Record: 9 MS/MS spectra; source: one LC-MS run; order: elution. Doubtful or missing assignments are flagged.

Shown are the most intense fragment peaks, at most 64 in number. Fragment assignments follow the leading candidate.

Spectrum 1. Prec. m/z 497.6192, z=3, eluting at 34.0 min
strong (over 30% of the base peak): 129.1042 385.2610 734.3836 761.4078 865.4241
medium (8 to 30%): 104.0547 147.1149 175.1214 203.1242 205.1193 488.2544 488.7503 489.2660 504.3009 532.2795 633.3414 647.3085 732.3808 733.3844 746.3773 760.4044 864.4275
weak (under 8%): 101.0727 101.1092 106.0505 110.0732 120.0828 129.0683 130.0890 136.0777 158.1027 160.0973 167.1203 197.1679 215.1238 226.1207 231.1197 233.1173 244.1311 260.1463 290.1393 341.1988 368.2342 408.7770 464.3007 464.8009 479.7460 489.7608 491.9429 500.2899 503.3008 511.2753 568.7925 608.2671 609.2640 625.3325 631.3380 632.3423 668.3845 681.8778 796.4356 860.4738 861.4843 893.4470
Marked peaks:
147.1149  y1 +K
532.2795  y5
647.3085  y6 +N[Deamidated]
746.3773  y7 +V
893.4470  y8 +F
511.2753  y9^2 +K
568.7925  y10^2 +D
625.3325  y11^2 +I
681.8778  y12^2 +I
129.1042  y1-H2O
130.0890  y1-NH3
500.2899  b9-NH3^2
101.1092  a1
491.9429  precursor-NH3^3
101.0727  imm(Q)
120.0828  imm(F)
First choice: KIIDKFVN[Deamidated]GEQAK
Confidence: high

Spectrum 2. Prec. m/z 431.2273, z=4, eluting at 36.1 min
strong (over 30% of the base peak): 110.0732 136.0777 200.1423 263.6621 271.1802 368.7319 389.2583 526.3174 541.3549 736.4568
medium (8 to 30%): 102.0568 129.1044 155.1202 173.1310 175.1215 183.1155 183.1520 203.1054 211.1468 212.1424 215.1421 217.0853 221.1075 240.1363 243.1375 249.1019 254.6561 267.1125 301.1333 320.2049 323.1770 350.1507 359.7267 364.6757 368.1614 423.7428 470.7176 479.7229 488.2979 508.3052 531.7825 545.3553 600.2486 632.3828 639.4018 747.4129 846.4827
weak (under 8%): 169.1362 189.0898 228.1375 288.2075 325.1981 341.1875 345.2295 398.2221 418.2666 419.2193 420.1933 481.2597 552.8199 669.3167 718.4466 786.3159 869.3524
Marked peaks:
175.1215  y1 +R
288.2075  y2 +L
389.2583  y3 +T
526.3174  y4 +H
263.6621  y4^2
639.4018  y5 +L
320.2049  y5^2
736.4568  y6 +P
368.7319  y6^2
418.2666  y7^2 +V
488.2979  y9^2 +GT[Dehydrated]
552.8199  y10^2 +E
368.1614  b3 +TEH
271.1802  y2-NH3
508.3052  y4-H2O
254.6561  y4-H2O^2
718.4466  y6-H2O
359.7267  y6-H2O^2
350.1507  b3-H2O
600.2486  b5-H2O
786.3159  b7-H2O
869.3524  b8-H2O
203.1054  a2
155.1202  int. T[Dehydrated]V-CO
183.1155  int. T[Dehydrated]V
183.1520  int. PL-CO
189.0898  int. SE-CO
211.1468  int. PL
215.1421  int. TL
217.0853  int. SE
240.1363  int. GT[Dehydrated]V
249.1019  int. EH-H2O
267.1125  int. EH
301.1333  int. HY
102.0568  imm(E)
110.0732  imm(H)
136.0777  imm(Y)
First choice: TEHYSEGT[Dehydrated]VPLHTLR
Confidence: moderate
Next best: TEHYSE[Dehydrated]GTVPLHTLR (very low)
Localization is not certain.

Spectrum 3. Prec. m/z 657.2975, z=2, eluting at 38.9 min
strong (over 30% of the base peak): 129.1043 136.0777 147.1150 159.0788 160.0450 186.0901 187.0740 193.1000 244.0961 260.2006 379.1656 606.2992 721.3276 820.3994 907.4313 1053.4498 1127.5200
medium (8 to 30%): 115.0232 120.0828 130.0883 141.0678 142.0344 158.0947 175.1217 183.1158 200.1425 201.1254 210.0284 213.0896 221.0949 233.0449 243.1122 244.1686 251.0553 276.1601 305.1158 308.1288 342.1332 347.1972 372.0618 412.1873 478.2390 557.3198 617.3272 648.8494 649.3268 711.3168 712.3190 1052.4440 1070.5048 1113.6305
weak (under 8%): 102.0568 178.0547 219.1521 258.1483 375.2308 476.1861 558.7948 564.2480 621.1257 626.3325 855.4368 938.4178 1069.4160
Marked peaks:
147.1150  y1 +K
276.1601  y2 +E
347.1972  y3 +A
478.2390  y4 +M
606.2992  y6 +GA
721.3276  y7 +D
820.3994  y8 +V
907.4313  y9 +S
1070.5048  y10 +Y
1127.5200  y11 +G
187.0740  b2 +N[Deamidated]A
244.0961  b3 +G
129.1043  y1-H2O
130.0883  y1-NH3
258.1483  y2-H2O
476.1861  b5-H2O
159.0788  a2
193.1000  int. GY-CO
221.0949  int. GY
308.1288  int. GYS
379.1656  int. AGYS
102.0568  imm(E)
136.0777  imm(Y)
First choice: N[Deamidated]AGYSVDGAMAEK
Confidence: high

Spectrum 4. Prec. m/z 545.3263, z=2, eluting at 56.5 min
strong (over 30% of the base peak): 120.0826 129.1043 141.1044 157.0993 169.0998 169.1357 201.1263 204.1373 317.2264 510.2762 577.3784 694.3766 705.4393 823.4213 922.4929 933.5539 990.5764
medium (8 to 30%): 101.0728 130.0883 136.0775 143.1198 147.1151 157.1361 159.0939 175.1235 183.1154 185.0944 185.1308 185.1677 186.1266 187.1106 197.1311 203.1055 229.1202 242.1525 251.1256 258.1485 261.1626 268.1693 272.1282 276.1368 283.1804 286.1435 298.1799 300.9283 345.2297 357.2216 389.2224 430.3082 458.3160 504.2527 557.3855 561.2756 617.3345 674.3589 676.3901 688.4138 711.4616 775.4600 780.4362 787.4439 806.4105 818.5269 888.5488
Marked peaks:
147.1151  y1 +K
204.1373  y2 +G
317.2264  y3 +I
430.3082  y4 +I
577.3784  y5 +F
705.4393  y6 +Q
818.5269  y7 +L
933.5539  y8 +N[Deamidated]
990.5764  y9 +G
157.0993  b2 +VG
272.1282  b3 +N[Deamidated]
130.0883  y1-NH3
186.1266  y2-H2O
187.1106  y2-NH3
688.4138  y6-NH3
129.1043  a2
286.1435  int. GN[Deamidated]L
389.2224  int. LQF
504.2527  int. N[Deamidated]LQF
101.0728  imm(Q)
120.0826  imm(F)
First choice: VGN[Deamidated]LQFIIGK
Confidence: very high

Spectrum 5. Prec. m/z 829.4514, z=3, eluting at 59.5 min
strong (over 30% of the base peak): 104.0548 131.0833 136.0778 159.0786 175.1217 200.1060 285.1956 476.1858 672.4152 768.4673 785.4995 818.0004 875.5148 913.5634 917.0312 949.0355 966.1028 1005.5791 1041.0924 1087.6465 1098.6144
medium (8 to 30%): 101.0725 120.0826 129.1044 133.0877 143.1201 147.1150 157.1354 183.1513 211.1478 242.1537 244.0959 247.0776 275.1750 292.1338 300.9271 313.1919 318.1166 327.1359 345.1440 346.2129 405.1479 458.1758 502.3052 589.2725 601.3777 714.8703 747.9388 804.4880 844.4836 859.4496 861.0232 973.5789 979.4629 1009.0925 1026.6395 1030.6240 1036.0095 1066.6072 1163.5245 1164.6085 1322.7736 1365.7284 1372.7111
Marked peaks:
175.1217  y1 +R
502.3052  y4 +LVD
601.3777  y5 +V
672.4152  y6 +A
785.4995  y7 +L
913.5634  y8 +Q
1026.6395  y9 +I
768.4673  y14^2
818.0004  y15^2 +V
875.5148  y16^2 +D
949.0355  y17^2 +M[Oxidation]
1005.5791  y18^2 +I
1041.0924  y19^2 +A
1098.6144  y20^2 +D
159.0786  b2 +SA
405.1479  b4 +MD
476.1858  b5 +A
589.2725  b6 +I
1163.5245  b11
917.0312  y17-CH4SO^2
973.5789  y18-CH4SO^2
1009.0925  y19-CH4SO^2
1066.6072  y20-CH4SO^2
458.1758  b5-H2O
131.0833  a2
200.1060  int. AQ
242.1537  int. QI
247.0776  int. MD
313.1919  int. AQI
318.1166  int. AMD
101.0725  imm(Q)
104.0548  imm(M)
First choice: SAMDAIM[Oxidation]DVGRPAQIQLAVLVDR at M+1
Confidence: very high

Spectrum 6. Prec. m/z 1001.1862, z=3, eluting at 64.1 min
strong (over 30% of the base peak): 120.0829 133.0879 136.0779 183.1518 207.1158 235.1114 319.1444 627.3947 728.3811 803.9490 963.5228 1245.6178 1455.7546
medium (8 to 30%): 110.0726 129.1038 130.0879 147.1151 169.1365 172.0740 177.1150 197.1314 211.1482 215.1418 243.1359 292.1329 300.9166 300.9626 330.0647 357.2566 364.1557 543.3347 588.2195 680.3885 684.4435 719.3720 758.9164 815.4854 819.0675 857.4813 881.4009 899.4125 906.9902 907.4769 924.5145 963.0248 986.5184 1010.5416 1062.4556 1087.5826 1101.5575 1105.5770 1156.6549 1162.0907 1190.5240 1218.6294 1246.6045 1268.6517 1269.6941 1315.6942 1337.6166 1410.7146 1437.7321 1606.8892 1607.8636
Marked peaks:
147.1151  y1 +K
357.2566  y3 +PI
543.3347  y4 +W
680.3885  y5 +H
924.5145  y7 +MI
1087.5826  y8 +Y
1315.6942  y10 +DL
1162.0907  y18^2
1218.6294  y19^2 +L
235.1114  b2 +AY
364.1557  b3 +E
129.1038  y1-H2O
130.0879  y1-NH3
907.4769  y7-NH3
207.1158  a2
110.0726  imm(H)
136.0779  imm(Y)
First choice: AYETTLN[Deamidated]EMKLDYLDLYMIHWPIK
Confidence: low
Next best: AYETTLNEMKLDYLDLYMIHWPIK at M+1 (very low)
The 1 Da shift has two readings: isotope or deamidation.

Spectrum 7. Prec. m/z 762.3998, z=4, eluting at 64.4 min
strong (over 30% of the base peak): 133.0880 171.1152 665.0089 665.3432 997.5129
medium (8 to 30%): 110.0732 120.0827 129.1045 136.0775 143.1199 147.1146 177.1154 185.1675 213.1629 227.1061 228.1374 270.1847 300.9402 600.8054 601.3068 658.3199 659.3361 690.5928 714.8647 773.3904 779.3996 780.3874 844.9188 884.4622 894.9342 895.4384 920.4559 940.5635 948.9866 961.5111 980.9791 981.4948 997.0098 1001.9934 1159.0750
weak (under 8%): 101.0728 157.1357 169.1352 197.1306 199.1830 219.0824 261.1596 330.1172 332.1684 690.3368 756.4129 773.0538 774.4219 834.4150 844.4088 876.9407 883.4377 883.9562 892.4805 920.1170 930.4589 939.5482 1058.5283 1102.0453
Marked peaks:
147.1146  y1 +K
261.1596  y3 +GG
779.3996  y7
892.4805  y8 +I
876.9407  y16^2
1001.9934  y18^2 +SY
1058.5283  y19^2 +L
1102.0453  y20^2 +S
1159.0750  y21^2 +N
773.0538  y21^3
834.4150  y23^3 +AI
883.4377  y24^3 +M[Oxidation]
171.1152  b2 +AV
270.1847  b3 +V
129.1045  y1-H2O
143.1199  a2
228.1374  int. LGG
332.1684  int. M[Oxidation]AI
101.0728  imm(Q)
110.0732  imm(H)
120.0827  imm(F)
136.0775  imm(Y)
773.3904  y21^3 isotope
First choice: AVVQM[Oxidation]AINSLSYSEHGAIEHIFEELGGK at M+1
Confidence: high

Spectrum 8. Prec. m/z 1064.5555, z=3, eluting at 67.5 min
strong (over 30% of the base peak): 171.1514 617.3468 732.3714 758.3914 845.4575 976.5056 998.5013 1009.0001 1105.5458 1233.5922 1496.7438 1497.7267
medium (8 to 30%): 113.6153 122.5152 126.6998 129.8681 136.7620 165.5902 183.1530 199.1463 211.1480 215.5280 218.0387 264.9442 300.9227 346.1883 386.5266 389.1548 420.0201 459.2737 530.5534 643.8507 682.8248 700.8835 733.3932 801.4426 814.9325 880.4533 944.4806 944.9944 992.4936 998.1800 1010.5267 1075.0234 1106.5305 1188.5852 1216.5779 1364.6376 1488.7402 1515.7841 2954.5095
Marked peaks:
346.1883  y3 +NGR
459.2737  y4 +I
617.3468  y6 +GT
732.3714  y7 +D
845.4575  y8 +I
976.5056  y9 +M
1105.5458  y10 +E
1233.5922  y11 +Q
1364.6376  y12 +M
682.8248  y12^2
1496.7438  y26^2
199.1463  b2 +VV
1216.5779  y11-NH3
171.1514  a2
183.1530  int. PI-CO
211.1480  int. PI
389.1548  int. MQE
First choice: VVPIVH[Oxidation]NRPIEDVNDIMQEMIDGTINGR at M+1
Confidence: low
Next best: VVP[Oxidation]IVHNRPIEDVNDIMQEMIDGTINGR at M+1 (very low); VVPIVHNRPIEDVNDIM[Oxidation]QEMIDGTINGR at M+1 (very low)
Localization is not certain.

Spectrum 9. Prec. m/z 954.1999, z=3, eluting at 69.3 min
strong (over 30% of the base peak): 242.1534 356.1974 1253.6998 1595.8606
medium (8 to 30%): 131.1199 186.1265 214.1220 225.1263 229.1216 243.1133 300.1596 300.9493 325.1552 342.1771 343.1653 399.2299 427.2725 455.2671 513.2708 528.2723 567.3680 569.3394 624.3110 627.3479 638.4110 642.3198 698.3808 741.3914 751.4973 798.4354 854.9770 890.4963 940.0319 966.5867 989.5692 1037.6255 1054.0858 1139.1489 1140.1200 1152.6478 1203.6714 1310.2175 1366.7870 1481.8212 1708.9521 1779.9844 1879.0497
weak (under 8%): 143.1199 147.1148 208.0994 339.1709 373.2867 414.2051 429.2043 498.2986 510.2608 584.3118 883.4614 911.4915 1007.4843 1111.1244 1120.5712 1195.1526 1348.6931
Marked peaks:
147.1148  y1 +K
373.2867  y3 +LL
567.3680  y4 +H[Carbamidomethyl]
638.4110  y5 +A
751.4973  y6 +L
966.5867  y8 +SQ
1037.6255  y9 +A
1253.6998  y11 +TD
627.3479  y11^2
1366.7870  y12 +L
1481.8212  y13 +D
1595.8606  y14 +N
798.4354  y14^2
1708.9521  y15 +I
854.9770  y15^2
1779.9844  y16 +A
890.4963  y16^2
1879.0497  y17 +V
940.0319  y17^2
989.5692  y18^2 +V
1054.0858  y19^2 +E
1139.1489  y21^2 +GL
1203.6714  y22^2 +E
1310.2175  y24^2 +NV
242.1534  b2 +IQ
356.1974  b3 +N
455.2671  b4 +V
584.3118  b5 +E
883.4614  b8 +GLE
1152.6478  b11 +VVA
1195.1526  y22-NH3^2
225.1263  b2-NH3
339.1709  b3-NH3
624.3110  b6-NH3
427.2725  a4
186.1265  int. NV-CO
214.1220  int. NV
229.1216  int. VE
243.1133  int. QN
300.1596  int. EGL
325.1552  int. NVE-H2O
343.1653  int. NVE
399.2299  int. VEGL
414.2051  int. AIND
429.2043  int. EGLE
First choice: IQNVEGLEVVAINDLTDASQLAH[Carbamidomethyl]LLK
Confidence: high

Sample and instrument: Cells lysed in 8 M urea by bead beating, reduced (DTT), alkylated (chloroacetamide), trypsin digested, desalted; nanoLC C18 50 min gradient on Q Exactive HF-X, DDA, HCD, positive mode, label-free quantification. Conditions of this sample: material: bacterial cells; medium: meat simulation medium; time: exponential growth phase. The peptides come from proteins digested with trypsin. The measurements used Q Exactive HF-X as the mass spectrometer and HCD for fragmentation.